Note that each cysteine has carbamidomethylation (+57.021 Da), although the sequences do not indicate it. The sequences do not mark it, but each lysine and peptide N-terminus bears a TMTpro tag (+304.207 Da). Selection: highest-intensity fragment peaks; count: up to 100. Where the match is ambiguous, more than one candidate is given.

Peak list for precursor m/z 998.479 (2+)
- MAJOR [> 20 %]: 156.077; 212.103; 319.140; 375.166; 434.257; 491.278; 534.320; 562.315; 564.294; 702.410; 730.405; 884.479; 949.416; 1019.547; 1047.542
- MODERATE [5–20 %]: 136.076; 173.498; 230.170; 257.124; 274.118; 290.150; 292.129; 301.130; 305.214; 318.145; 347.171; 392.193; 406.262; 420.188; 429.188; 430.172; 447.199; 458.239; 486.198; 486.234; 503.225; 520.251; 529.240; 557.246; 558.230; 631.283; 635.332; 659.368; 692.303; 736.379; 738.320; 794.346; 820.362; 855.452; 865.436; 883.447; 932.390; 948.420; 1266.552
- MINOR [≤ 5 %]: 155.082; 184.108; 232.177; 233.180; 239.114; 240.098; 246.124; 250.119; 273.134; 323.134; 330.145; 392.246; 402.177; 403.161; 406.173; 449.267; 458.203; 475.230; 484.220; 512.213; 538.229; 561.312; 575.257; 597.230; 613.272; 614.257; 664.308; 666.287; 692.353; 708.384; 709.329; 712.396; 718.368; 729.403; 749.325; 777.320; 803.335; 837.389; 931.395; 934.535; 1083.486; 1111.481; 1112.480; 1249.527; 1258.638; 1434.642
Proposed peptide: EGAPAPGYPNYQQYH
Estimated confidence: high
Mods: only the fixed ones
Share of listed intensity explained: 75%
Source protein: Translocase of inner mitochondrial membrane 17b (Timm17b, A0A8J8XD91)
Protein positions: 185-199
Protein's organism: Rattus norvegicus
Measured neutral mass: 1994.943 Da
Fragment ions: 156.077 = y1+, 319.140 = y2+, 447.199 = y3+, 575.257 = y4+, 738.320 = y5+, 949.416 = y7+, 1112.480 = y8+, 1266.552 = y10+, 1434.642 = y12+, 434.257 = b1+, 491.278 = b2+, 562.315 = b3+, 659.368 = b4+, 730.405 = b5+, 884.479 = b7+, 1047.542 = b8+, 1258.638 = b10+, 301.130 = y2-H2O+, 429.188 = y3-H2O+, 430.172 = y3-NH3+, 557.246 = y4-H2O+, 558.230 = y4-NH3+, 932.390 = y7-NH3+, 1249.527 = y10-NH3+, 712.396 = b5-H2O+, 406.262 = a1+, 534.320 = a3+, 702.410 = a5+, 1019.547 = a8+, 155.082 = int PG, 184.108 = int PN-CO, 212.103 = int PN, 257.124 = int QQ, 292.129 = int YQ, 318.145 = int PGY, 375.166 = int YPN, 406.173 = int NYQ, 420.188 = int YQQ, 486.234 = int PAPGY, 503.225 = int PNYQ, 529.240 = int PGYPN, 538.229 = int YPNY, 631.283 = int PNYQQ, 692.303 = int PGYPNY, 794.346 = int PNYQQY, 136.076 = Y immonium, 305.214 = intact tag

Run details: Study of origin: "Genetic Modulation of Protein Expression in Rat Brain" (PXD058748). Sample origin: Rattus norvegicus. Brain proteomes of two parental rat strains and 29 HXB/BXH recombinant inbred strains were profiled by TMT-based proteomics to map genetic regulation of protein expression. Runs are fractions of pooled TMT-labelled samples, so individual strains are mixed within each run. The proteins had been digested by trypsin. Precursors were fragmented using HCD; instrument: Orbitrap Fusion.